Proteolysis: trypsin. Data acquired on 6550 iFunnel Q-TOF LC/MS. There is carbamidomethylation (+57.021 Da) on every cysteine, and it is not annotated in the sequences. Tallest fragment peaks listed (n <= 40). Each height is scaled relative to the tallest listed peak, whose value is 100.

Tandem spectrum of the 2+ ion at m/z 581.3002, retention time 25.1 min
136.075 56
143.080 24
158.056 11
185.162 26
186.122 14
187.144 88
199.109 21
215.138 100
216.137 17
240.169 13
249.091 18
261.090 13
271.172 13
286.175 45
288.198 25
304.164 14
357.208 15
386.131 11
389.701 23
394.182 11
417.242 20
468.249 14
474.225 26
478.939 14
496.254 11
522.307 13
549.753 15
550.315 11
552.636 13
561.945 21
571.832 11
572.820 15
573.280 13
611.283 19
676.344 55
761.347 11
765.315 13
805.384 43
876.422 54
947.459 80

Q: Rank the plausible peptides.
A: TLAAEMQELR
Match confidence: near certain

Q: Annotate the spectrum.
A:
143.080	internal AA
187.144	a2
215.138	b2
261.090	internal EM
271.172	y2-NH3
286.175	b3
288.198	y2
357.208	b4
417.242	y3
676.344	y5
805.384	y6
876.422	y7
947.459	y8

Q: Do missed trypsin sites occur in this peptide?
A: Zero missed sites.

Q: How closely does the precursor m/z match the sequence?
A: The m/z calculates to 581.3003, so the error is -0.1 ppm.

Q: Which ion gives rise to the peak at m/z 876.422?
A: m/z 876.422: y7, the last 7 residues (AEMQELR), charge 1+.

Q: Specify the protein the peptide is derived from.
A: Cell cycle and apoptosis regulator protein 2 (CCAR2, Q8N163), residues 856 to 865.